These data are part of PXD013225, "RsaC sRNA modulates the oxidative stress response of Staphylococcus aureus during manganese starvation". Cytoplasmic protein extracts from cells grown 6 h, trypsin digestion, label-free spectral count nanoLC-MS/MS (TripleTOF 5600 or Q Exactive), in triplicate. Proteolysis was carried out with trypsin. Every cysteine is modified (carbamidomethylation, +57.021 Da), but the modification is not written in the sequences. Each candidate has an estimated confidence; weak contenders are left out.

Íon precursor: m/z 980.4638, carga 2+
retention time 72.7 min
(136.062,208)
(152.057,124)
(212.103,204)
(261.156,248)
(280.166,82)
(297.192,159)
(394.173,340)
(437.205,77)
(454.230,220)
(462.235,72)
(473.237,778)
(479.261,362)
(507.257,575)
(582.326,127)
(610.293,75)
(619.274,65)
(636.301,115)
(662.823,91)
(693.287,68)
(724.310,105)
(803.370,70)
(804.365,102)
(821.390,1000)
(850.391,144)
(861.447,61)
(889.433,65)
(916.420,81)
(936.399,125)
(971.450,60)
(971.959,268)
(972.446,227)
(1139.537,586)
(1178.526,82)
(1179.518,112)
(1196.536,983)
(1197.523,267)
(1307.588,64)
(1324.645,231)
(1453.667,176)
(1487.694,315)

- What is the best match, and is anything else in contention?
  (pyro)-QAPNIEKPYDPNHPDNK
ID confidence: confident

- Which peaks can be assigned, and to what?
    261.156 y2
  473.237 y4
  610.293 y5
  821.390 y7
  1196.536 y10
  662.823 y11++
  1453.667 y12
  889.433 y15++
  394.173 b4
  507.257 b5
  636.301 b6
  861.447 b8
  1139.537 b10
  1487.694 b13
  850.391 b15++
  804.365 y7-NH3
  1178.526 y10-H2O
  1179.518 y10-NH3
  619.274 b6-NH3
  479.261 a5
  971.450 prec-H2O++
  971.959 prec-NH3++
  212.103 internal-PN
  454.230 internal-PNIE
  582.326 internal-PNIEK
  724.310 internal-PYDPNH

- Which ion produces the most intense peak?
  The signal at m/z 821.390 corresponds to y7, namely the last 7 residues (PNHPDNK), charge 1+.

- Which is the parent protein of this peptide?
  ATP-dependent zinc metalloprotease FtsH (ftsH, A0A0E7WS66), residues 681 to 697; the same sequence is also encoded elsewhere (other genes: 1).

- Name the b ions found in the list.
  b4, b5, b6, b8, b10, b13 and b15.